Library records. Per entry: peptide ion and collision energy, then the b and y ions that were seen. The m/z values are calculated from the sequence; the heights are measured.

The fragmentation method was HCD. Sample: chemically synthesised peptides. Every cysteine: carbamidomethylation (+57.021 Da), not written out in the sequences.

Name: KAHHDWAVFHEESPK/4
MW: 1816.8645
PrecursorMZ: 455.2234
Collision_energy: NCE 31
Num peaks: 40
147.113 400 y1
200.139 40 b2
237.632 67 b4++
244.166 719 y2
259.126 27 b6+++
295.145 240 y5++
331.198 320 y3
337.198 240 b3
363.674 626 y6++
388.185 107 b6++
410.537 67 y10+++
423.704 293 b7++
437.209 506 y7++
453.551 107 b11+++
460.240 293 y4
473.238 333 b8++
474.257 120 b4
486.743 266 y8++
494.565 293 y12+++
496.565 120 b12+++
522.261 453 y9++
525.576 93 b13+++
540.251 426 y13+++
546.772 146 b9++
557.927 107 b14+++
563.930 599 y14+++
589.284 999 y5
615.302 400 y10++
672.815 240 y11++
679.823 53 b11++
726.342 679 y6
741.344 413 y12++
744.344 67 b12++
787.860 80 b13++
846.401 107 b7
873.410 533 y7
945.469 133 b8
972.479 173 y8
1043.516 160 y9
1092.537 40 b9

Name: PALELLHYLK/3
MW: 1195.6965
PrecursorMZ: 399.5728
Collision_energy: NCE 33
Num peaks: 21
147.113 879 y1
169.097 979 b2
260.197 290 y2
280.663 380 y4++
282.181 519 b3
337.205 70 y5++
387.729 539 b7++
393.747 120 y6++
411.224 959 b4
423.260 769 y3
458.269 70 y7++
514.811 140 y8++
524.308 490 b5
550.329 60 y9++
560.319 999 y4
637.392 240 b6
673.403 490 y5
774.451 110 b7
786.487 519 y6
915.530 589 y7
1028.614 40 y8

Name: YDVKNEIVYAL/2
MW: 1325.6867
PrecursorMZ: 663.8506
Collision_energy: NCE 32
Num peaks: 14
132.102 609 y1
203.139 969 y2
279.098 260 b2
366.202 200 y3
375.177 50 b6++
378.166 120 b3
431.719 130 b7++
481.253 50 b8++
506.261 70 b4
620.304 100 b5
749.346 579 b6
862.430 819 b7
961.499 999 b8
1124.562 130 b9

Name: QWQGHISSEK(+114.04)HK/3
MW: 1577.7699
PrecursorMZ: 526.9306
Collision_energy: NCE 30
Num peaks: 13
147.113 250 y1
284.172 160 y2
315.145 110 b2
415.212 180 y6++
471.754 310 y7++
540.283 490 y8++
568.794 999 y9++
632.823 440 y10++
716.839 160 b11++
725.863 280 y11++
742.384 350 y5
829.416 909 y6
942.500 250 y7

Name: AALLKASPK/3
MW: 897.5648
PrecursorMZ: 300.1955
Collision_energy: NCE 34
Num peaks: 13
143.081 160 b2
147.113 320 y1
244.166 999 y2
256.166 110 b3
265.668 30 y5++
322.211 90 y6++
328.211 20 b7++
331.198 460 y3
378.753 40 y7++
402.235 420 y4
530.330 619 y5
643.414 380 y6
756.498 20 y7

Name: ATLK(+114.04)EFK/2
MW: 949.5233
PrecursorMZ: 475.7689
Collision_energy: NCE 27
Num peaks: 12
147.113 200 y1
173.092 420 b2
294.181 350 y2
389.727 400 y5++
423.224 200 y3
440.250 350 y6++
528.314 50 b4
657.357 70 b5
665.362 759 y4
778.446 999 y5
804.425 70 b6
879.493 170 y6

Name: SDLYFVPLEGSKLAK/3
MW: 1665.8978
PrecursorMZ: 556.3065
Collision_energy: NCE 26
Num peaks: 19
147.113 60 y1
203.066 240 b2
316.150 230 b3
459.329 10 y4
471.785 999 y9++
479.214 40 b4
521.319 200 y10++
594.853 310 y11++
603.382 100 y6
626.282 20 b5
676.385 420 y12++
725.350 30 b6
732.425 130 y7
732.927 180 y13++
790.440 10 y14++
845.509 50 y8
942.562 849 y9
1041.630 100 y10
1188.699 20 y11

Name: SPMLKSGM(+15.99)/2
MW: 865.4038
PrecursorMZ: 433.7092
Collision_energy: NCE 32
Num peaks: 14
166.053 250 y1
185.092 370 b2
223.075 90 y2
310.107 220 y3
316.133 80 b3
341.667 10 y6++
390.193 769 y7++
429.217 20 b4
438.202 589 y4
551.286 899 y5
557.312 10 b5
682.326 999 y6
701.365 10 b7
779.379 60 y7